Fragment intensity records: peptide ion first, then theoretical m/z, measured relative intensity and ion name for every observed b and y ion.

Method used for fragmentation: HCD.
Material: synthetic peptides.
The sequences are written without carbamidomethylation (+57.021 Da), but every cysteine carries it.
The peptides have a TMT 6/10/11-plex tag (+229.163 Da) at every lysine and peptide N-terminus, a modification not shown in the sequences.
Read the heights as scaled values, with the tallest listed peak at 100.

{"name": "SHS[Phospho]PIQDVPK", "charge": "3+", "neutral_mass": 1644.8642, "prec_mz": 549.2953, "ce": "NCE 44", "mz": [227.634, 237.168, 311.133, 317.202, 344.216, 359.660, 376.276, 416.202, 454.261, 473.328, 537.745, 572.397, 687.424, 815.482], "I": [4, 10, 8, 13, 1, 1, 31, 2, 10, 100, 2, 10, 5, 2], "label": ["b2^2", "y2^2", "b3^2", "b1", "y4^2", "b4^2", "y1", "b5^2", "b2", "y2", "b7^2", "y3", "y4", "y5"]}

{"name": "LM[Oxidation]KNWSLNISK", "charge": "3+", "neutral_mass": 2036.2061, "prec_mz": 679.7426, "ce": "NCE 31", "mz": [343.254, 376.276, 463.308, 574.339, 576.392, 617.855, 674.397, 690.435, 731.418, 774.469, 787.960, 803.519, 890.551], "I": [12, 25, 62, 25, 25, 38, 100, 50, 50, 12, 25, 25, 25], "label": ["b1", "y1", "y2", "b5^2", "y3", "b6^2", "b7^2", "y4", "b8^2", "y9^2", "b9^2", "y5", "y6"]}

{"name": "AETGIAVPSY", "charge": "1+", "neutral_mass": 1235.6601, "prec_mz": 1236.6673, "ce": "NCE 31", "mz": [301.207, 366.166, 430.250, 531.298, 588.319, 701.403, 772.440, 871.509], "I": [4, 4, 9, 6, 23, 42, 100, 49], "label": ["b1", "y3", "b2", "b3", "b4", "b5", "b6", "b7"]}

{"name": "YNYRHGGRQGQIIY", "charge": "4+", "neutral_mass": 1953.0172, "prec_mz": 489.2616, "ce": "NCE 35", "mz": [182.081, 295.165, 411.886, 413.724, 473.579, 482.254, 507.276, 516.266, 553.960, 591.655, 709.866, 773.895, 830.437], "I": [35, 3, 1, 8, 14, 1, 49, 100, 32, 6, 2, 6, 2], "label": ["y1", "y2", "b8^3", "b4^2", "b10^3", "b5^2", "b2", "b11^3", "b12^3", "b13^3", "b10^2", "b11^2", "b12^2"]}

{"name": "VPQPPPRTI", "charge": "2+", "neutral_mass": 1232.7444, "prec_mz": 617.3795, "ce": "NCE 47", "mz": [132.102, 233.150, 292.182, 329.239, 340.708, 389.251, 426.291, 486.303, 554.350, 583.356, 680.409, 808.468, 905.520], "I": [2, 3, 4, 100, 2, 3, 8, 16, 58, 29, 63, 3, 47], "label": ["y1", "y2", "y5^2", "b1", "y6^2", "y3", "b2", "y4", "b3", "y5", "y6", "y7", "y8"]}